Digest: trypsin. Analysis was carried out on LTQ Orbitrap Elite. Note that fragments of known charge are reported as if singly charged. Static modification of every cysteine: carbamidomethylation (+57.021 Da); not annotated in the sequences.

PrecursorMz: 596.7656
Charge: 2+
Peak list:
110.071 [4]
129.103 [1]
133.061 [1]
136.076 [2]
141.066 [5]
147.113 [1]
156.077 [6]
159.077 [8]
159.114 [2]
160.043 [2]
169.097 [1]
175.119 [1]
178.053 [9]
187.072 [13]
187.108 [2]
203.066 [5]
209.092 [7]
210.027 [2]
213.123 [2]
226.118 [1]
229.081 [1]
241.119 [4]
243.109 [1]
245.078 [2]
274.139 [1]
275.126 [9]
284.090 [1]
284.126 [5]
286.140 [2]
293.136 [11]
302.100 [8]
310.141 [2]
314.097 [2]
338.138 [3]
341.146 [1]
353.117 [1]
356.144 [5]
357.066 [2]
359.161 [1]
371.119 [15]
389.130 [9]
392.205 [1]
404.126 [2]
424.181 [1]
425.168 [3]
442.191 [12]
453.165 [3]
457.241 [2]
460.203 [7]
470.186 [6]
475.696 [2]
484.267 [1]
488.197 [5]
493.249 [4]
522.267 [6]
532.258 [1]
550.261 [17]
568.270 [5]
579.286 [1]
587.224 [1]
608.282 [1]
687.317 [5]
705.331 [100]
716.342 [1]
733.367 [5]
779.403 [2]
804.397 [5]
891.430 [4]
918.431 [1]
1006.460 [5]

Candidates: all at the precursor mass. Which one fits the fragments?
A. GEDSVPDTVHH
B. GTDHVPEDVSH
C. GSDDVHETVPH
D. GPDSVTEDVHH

Option: A; peptide: GEDSVPDTVHH. Matched b and y ion counts: 13 for A, 3 for B, 1 for C and 3 for D.

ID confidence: 99%
Peak assignments: 156.077 y1 | 293.136 y2 | 392.205 y3 | 493.249 y4 | 608.282 y5 | 705.331 y6 | 804.397 y7 | 891.430 y8 | 1006.460 y9 | 187.072 b2 | 302.100 b3 | 389.130 b4 | 488.197 b5 | 275.126 y2-18 | 687.317 y6-18 | 284.090 b3-18 | 371.119 b4-18 | 470.186 b5-18 | 159.077 a2 | 460.203 a5 | 159.114 int. SV-28 | 169.097 int. SV-18 | 187.108 int. SV | 203.066 int. DS | 245.078 int. ED | 550.261 int. PDTVH | 110.071 H immonium